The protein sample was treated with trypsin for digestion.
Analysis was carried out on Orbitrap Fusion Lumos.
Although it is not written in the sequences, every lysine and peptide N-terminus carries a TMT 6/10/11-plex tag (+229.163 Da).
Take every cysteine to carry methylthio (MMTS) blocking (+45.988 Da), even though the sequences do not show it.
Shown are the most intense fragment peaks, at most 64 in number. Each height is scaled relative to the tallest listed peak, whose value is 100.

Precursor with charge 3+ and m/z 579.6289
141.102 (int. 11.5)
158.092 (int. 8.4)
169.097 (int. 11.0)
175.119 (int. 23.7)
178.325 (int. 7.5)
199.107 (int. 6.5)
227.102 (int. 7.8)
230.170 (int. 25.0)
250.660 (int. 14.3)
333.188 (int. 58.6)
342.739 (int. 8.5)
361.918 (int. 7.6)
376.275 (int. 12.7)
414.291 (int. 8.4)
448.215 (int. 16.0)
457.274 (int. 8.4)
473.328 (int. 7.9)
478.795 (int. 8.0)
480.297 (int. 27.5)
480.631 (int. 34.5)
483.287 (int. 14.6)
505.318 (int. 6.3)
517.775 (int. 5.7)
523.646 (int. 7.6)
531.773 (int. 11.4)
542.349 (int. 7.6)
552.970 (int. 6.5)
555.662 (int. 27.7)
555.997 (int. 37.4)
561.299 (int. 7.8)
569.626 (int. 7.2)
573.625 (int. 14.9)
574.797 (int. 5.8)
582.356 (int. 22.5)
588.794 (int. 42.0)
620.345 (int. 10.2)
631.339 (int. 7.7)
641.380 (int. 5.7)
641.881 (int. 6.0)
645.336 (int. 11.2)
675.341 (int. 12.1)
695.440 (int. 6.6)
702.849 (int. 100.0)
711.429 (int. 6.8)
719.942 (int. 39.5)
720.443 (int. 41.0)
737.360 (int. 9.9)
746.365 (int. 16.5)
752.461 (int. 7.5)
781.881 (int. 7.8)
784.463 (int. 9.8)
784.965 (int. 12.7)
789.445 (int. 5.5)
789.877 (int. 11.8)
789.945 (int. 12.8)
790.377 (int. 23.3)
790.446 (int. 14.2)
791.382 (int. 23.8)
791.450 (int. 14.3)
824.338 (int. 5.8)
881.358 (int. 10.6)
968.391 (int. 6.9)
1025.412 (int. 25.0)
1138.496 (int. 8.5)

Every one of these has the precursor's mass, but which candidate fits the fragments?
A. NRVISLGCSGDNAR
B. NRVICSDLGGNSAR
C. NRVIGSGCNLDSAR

C, namely NRVIGSGCNLDSAR. Looking at matched b and y ions, we get 6 for A, 8 for B and 18 for C.

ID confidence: 99%
Explained peaks:
- 175.119: y1
- 333.188: y3
- 448.215: y4
- 561.299: y5
- 675.341: y6
- 824.338: y7
- 881.358: y8
- 968.391: y9
- 1025.412: y10
- 1138.496: y11
- 250.660: b2^2
- 457.274: b7^2
- 531.773: b8^2
- 588.794: b9^2
- 645.336: b10^2
- 702.849: b11^2
- 746.365: b12^2
- 781.881: b13^2
- 158.092: y1-NH3
- 483.287: b2-NH3
- 582.356: b3-NH3
- 695.440: b4-NH3
- 752.461: b5-NH3
- 737.360: b12-H2O^2
- 573.625: precursor-H2O^3
- 230.170: intact tag